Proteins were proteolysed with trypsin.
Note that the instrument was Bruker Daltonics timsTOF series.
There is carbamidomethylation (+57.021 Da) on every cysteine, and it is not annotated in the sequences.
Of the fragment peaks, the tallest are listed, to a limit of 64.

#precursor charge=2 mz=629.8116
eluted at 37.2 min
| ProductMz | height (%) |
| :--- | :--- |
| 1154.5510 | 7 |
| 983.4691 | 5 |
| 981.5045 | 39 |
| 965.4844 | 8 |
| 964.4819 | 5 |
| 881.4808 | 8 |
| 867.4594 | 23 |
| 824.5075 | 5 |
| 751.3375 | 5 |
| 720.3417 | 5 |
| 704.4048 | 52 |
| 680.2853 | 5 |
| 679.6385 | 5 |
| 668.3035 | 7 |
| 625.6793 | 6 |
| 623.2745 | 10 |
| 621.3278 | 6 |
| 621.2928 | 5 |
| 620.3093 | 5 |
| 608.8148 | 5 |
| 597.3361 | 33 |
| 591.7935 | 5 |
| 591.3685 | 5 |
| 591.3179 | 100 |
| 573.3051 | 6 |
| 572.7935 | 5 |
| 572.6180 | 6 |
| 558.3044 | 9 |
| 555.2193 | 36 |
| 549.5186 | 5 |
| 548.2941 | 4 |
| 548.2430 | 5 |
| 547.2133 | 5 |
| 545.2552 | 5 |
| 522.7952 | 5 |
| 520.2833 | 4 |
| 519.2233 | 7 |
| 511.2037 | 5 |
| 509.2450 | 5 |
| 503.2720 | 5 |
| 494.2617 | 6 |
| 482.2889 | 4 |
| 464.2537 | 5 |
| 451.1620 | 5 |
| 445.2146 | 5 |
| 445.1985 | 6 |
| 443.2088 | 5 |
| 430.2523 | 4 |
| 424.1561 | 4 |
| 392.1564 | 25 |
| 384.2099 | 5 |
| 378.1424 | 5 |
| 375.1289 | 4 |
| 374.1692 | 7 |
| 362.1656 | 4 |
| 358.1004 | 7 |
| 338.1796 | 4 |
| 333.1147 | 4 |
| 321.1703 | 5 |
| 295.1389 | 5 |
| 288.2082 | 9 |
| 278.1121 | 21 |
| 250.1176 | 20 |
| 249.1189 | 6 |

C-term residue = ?
Lysine, written K.

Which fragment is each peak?
y4 494.2617
y5 591.3179
y6 704.4048
y7 867.4594
y8 981.5045
y9(2+) 572.7935
b2 278.1121
b3 392.1564
b4 555.2193
b5 668.3035
y5-H2O 573.3051
y8-NH3 964.4819
b3-NH3 375.1289
a2 250.1176
p-NH3(2+) 621.2928
internal-PFE 374.1692

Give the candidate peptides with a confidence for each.
NYNYLPFEAK - 99%

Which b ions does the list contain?
b2, b3, b4 and b5.

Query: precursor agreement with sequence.
Theoretical m/z = 629.8088, thus error = +4.5 ppm.